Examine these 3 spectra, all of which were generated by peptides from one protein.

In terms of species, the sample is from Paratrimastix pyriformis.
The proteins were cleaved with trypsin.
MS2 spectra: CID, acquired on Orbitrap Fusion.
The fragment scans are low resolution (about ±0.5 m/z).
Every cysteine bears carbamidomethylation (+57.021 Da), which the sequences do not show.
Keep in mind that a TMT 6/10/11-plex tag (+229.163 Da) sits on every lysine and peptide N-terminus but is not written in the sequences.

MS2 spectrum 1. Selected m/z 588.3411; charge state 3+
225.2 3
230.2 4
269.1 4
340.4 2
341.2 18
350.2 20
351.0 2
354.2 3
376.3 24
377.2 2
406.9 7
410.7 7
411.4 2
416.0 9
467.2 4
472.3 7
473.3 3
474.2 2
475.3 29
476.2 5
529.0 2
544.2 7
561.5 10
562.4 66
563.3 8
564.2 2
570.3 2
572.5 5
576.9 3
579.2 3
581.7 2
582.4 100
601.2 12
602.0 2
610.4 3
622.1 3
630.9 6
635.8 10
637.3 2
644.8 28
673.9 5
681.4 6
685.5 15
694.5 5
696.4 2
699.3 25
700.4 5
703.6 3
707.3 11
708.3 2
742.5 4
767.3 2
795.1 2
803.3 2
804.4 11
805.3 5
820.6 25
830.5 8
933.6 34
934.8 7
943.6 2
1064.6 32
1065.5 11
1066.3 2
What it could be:
* WQYLLMHSVK [almost certain, 99%]
Fragment matches:
m/z 376.3: y_1
m/z 475.3: y_2
m/z 562.4: y_3
m/z 699.3: y_4
m/z 350.2: y_4^2+
m/z 830.5: y_5
m/z 416.0: y_5^2+
m/z 943.6: y_6
m/z 472.3: y_6^2+
m/z 529.0: y_7^2+
m/z 610.4: y_8^2+
m/z 544.2: b_2
m/z 707.3: b_3
m/z 820.6: b_4
m/z 933.6: b_5
m/z 1064.6: b_6
m/z 644.8: b_8^2+
m/z 694.5: b_9^2+
m/z 681.4: y_4-18
m/z 803.3: b_4-17
m/z 635.8: b_8-18^2+
m/z 685.5: b_9-18^2+
m/z 601.2: b_7^2+ or y_8-18^2+
m/z 582.4: parent-18^3+
m/z 377.2: y_1 isotope
m/z 476.2: y_2 isotope
m/z 563.3: y_3 isotope
m/z 700.4: y_4 isotope
m/z 708.3: b_3 isotope
m/z 1065.5: b_6 isotope

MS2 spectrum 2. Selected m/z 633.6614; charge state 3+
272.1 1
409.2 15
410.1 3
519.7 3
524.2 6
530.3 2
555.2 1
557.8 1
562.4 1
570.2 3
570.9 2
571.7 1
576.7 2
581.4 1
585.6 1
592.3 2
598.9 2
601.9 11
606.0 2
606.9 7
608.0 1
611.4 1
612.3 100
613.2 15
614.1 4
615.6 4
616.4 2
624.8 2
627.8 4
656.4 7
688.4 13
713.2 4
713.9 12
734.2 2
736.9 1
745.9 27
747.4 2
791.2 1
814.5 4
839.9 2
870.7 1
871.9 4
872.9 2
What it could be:
* KFGNAM(+15.99)HDDHPR [almost certain, 99%]
Fragment matches:
m/z 409.2: y_3
m/z 524.2: y_4
m/z 688.4: b_8^2+
m/z 745.9: b_9^2+
m/z 814.5: b_10^2+
m/z 627.8: parent-18^3+
m/z 410.1: y_3 isotope

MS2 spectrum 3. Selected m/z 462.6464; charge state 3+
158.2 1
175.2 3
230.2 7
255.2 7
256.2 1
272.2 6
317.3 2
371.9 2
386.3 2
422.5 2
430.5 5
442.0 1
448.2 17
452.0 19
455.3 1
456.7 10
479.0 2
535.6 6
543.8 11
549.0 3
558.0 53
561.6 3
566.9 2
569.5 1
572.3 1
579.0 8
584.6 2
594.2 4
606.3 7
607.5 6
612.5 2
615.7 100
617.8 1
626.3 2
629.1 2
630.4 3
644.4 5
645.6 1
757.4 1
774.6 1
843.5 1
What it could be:
* SLLTIKPR [almost certain, 99%]
Fragment matches:
m/z 175.2: y_1
m/z 272.2: y_2
m/z 422.5: y_5^2+
m/z 479.0: y_6^2+
m/z 535.6: y_7^2+
m/z 430.5: b_2
m/z 543.8: b_3
m/z 644.4: b_4
m/z 558.0: b_6^2+
m/z 255.2: y_2-17
m/z 549.0: b_6-18^2+
m/z 456.7: parent-18^3+

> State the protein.
Cullin-associated NEDD8-dissociated protein 1 (PAPYR_1660, A0ABQ8UUC3).

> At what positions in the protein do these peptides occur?
KFGNAMHDDHPR (161-172), WQYLLMHSVK (969-978), SLLTIKPR (1103-1110).

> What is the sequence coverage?
Covered: 30 of 1309 residues = 2%.